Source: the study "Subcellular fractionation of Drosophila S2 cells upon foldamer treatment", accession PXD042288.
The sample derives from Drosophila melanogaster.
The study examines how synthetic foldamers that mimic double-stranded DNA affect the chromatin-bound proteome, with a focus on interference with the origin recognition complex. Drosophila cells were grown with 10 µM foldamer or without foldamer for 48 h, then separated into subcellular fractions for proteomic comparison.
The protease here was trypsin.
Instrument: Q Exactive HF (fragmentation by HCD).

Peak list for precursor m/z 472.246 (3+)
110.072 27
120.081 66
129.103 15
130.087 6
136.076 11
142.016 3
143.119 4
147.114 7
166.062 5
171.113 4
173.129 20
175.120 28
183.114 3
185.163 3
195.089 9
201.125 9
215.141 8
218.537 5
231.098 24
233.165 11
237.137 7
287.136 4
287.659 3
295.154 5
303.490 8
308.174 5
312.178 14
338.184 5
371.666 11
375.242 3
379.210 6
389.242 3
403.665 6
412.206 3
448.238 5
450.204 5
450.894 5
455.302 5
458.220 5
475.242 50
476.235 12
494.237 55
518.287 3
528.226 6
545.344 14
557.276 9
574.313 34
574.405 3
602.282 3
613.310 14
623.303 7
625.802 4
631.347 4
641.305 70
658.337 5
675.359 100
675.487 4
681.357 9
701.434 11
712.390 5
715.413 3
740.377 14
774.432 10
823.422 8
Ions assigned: 675.359 y5, 641.305 b6, 120.081 immonium F, 494.237 b5, 475.242 y3, 574.313 y4, 175.120 y1, 110.072 immonium H, 173.129 internal VT-CO, 613.310 a6, 312.178 y2, 740.377 b7, 136.076 immonium Y, 774.432 y6, 195.089 b2, 201.125 internal VT, 823.422 b8-H2O, 623.303 b6-H2O, 379.210 b4, 658.337 y5-NH3, 295.154 y2-NH3, 338.184 y5++, 458.220 y3-NH3, 308.174 b3, 143.119 internal GI-CO, 171.113 internal GI, 287.659 y4++, 183.114 internal VT-H2O, 412.206 b8-H2O++
Proposed peptide: HGIADFVTVYHR
Probability: 99%
Molecular formula: C65H95N19O17
Theoretical neutral mass: 1413.7153 Da
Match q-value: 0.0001
Protein: tRNA (adenine(58)-N(1))-methyltransferase catalytic subunit TRMT61A (Trmt61, Q9VBH7)
Observed mass: 1413.716 Da
Order taken from the database: H1-G2